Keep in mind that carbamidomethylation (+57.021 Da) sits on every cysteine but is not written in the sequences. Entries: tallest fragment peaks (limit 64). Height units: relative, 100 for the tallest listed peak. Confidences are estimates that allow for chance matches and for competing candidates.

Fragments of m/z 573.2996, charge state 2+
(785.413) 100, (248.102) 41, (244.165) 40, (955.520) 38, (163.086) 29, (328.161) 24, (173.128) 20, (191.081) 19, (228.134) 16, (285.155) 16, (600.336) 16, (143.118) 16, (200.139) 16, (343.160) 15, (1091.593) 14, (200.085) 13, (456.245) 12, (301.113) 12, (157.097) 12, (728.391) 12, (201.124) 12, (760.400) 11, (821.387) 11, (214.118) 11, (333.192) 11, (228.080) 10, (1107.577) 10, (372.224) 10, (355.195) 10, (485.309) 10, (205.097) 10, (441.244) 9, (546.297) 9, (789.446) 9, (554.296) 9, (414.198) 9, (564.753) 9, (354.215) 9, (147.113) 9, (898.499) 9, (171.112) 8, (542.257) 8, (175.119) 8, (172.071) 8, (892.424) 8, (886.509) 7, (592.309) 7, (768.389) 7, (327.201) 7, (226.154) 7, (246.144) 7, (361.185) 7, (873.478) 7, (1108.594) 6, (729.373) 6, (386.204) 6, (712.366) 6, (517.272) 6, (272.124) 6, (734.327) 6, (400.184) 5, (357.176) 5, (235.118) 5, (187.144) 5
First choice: (+43.01)-FGIGQDIQPK
Probability: 99%
Mods: carbamylation on the N-terminus; Molecular formula: C51H80N14O16; Monoisotopic mass: 1144.5877 Da; Mass error: -2.6 ppm; Backbone bonds with an ion: 9 of 9; Protein's organism: Homo sapiens; Order not fixed by the main ion series: none
Ions assigned:
(785.413) 100 [y7], (248.102) 41 [b2], (244.165) 40 [y2], (955.520) 38 [y9], (163.086) 29 [a1], (328.161) 24 [unassigned], (173.128) 20 [unassigned], (191.081) 19 [b1], (228.134) 16 [internal-GIG], (285.155) 16 [unassigned], (600.336) 16 [y5], (143.118) 16 [internal-GI-CO], (200.139) 16 [unassigned], (343.160) 15 [unassigned], (1091.593) 14 [unassigned], (200.085) 13 [unassigned], (456.245) 12 [unassigned], (301.113) 12 [internal-GQD], (157.097) 12 [unassigned], (728.391) 12 [y6], (201.124) 12 [unassigned], (760.400) 11 [unassigned], (821.387) 11 [unassigned], (214.118) 11 [unassigned], (333.192) 11 [a3], (228.080) 10 [unassigned], (1107.577) 10 [unassigned], (372.224) 10 [y3], (355.195) 10 [y3-NH3], (485.309) 10 [y4], (205.097) 10 [unassigned], (441.244) 9 [y8-NH3 2+], (546.297) 9 [unassigned], (789.446) 9 [unassigned], (554.296) 9 [unassigned], (414.198) 9 [internal-IGQD], (564.753) 9 [unassigned], (354.215) 9 [y3-H2O], (147.113) 9 [y1], (898.499) 9 [y8], (171.112) 8 [internal-GI], (542.257) 8 [unassigned], (175.119) 8 [unassigned], (172.071) 8 [unassigned], (892.424) 8 [unassigned], (886.509) 7 [unassigned], (592.309) 7 [unassigned], (768.389) 7 [y7-NH3], (327.201) 7 [unassigned], (226.154) 7 [y2-H2O], (246.144) 7 [unassigned], (361.185) 7 [b3], (873.478) 7 [unassigned], (1108.594) 6 [unassigned], (729.373) 6 [unassigned], (386.204) 6 [unassigned], (712.366) 6 [unassigned], (517.272) 6 [unassigned], (272.124) 6 [unassigned], (734.327) 6 [unassigned], (400.184) 5 [unassigned], (357.176) 5 [internal-QDI], (235.118) 5 [unassigned], (187.144) 5 [unassigned]

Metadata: This one is from Homo sapiens. Experimental condition: strain: NB4; material: cells; medium: RPMI-1640; method: label-free nanoLC-MS/MS, Q Exactive, Top10 HCD. Ion dissociation was performed by HCD.